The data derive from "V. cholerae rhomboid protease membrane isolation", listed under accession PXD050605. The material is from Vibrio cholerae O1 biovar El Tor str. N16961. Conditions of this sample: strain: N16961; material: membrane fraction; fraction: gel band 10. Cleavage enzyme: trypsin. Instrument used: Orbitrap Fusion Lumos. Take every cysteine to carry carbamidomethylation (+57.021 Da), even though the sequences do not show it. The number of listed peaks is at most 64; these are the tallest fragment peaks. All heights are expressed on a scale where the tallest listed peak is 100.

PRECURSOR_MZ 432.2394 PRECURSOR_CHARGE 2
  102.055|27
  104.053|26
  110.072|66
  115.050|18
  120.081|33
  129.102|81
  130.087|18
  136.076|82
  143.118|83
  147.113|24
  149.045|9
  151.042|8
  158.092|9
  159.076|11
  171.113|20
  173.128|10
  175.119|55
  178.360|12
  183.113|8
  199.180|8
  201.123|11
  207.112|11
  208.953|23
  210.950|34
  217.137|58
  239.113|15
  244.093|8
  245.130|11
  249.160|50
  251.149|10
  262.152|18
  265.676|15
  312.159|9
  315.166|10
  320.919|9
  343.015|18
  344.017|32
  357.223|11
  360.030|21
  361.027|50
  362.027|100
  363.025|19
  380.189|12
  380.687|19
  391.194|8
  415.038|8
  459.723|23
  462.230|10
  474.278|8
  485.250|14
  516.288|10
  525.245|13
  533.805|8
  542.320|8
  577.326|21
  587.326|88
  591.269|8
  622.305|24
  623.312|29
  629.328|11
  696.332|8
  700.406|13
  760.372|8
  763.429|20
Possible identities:
1. YIANLNR | toss-up
2. YLANLNR | toss-up
I/L variants: identical fragment masses.
Precursor neutral mass: 862.464 Da
Peak annotations (first sequence): 175.12 [y1]; 516.29 [y4]; 587.33 [y5]; 700.41 [y6]; 462.23 [b4]; 158.09 [y1-NH3]; 249.16 [a2]; 136.08 [immonium Y]